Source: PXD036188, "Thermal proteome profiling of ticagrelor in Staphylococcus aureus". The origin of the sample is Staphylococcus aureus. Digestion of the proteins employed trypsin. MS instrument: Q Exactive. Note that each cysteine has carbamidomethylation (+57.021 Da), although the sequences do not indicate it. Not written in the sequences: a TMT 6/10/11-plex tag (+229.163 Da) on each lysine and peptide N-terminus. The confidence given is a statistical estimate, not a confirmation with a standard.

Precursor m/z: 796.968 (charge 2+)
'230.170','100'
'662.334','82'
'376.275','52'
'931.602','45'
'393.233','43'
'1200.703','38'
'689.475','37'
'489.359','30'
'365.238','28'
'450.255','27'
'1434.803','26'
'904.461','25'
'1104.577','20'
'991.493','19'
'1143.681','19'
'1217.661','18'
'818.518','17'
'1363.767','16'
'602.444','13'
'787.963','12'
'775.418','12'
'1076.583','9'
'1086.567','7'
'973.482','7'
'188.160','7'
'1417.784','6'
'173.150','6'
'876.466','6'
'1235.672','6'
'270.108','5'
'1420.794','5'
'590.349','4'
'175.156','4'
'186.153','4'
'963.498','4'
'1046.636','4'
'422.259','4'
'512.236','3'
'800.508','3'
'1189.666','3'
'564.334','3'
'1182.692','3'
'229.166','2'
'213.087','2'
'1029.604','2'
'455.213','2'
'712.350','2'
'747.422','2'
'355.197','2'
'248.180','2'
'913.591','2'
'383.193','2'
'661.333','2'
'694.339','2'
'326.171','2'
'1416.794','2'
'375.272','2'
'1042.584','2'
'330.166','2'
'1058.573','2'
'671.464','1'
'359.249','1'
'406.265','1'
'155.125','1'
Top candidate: YGPDLESLLK (50%) or YGPDIESLLK (50%)
The I/L forms fit the peaks equally well.
Measured neutral mass: 1591.921 Da
Identified fragments, taking the likeliest candidate:
internal PD 213.087
tag ion 230.170
internal GPD 270.108
internal PDL 326.171
internal LES 330.166
y1-NH3 359.249
a1 365.238
y1 376.275
internal GPDL 383.193
b1 393.233
a2 422.259
b2 450.255
internal PDLE 455.213
y2 489.359
y3 602.444
b4 662.334
y4-H2O 671.464
y4 689.475
a5 747.422
b5 775.418
parent-H2O++ 787.963
y5-H2O 800.508
y5 818.518
a6 876.466
b6 904.461
y6-H2O 913.591
y6 931.602
a7 963.498
b7-H2O 973.482
b7 991.493
y7-NH3 1029.604
y7 1046.636
a8 1076.583
b8-H2O 1086.567
b8 1104.577
y8 1143.681
y9-H2O 1182.692
a9 1189.666
y9 1200.703
b9 1217.661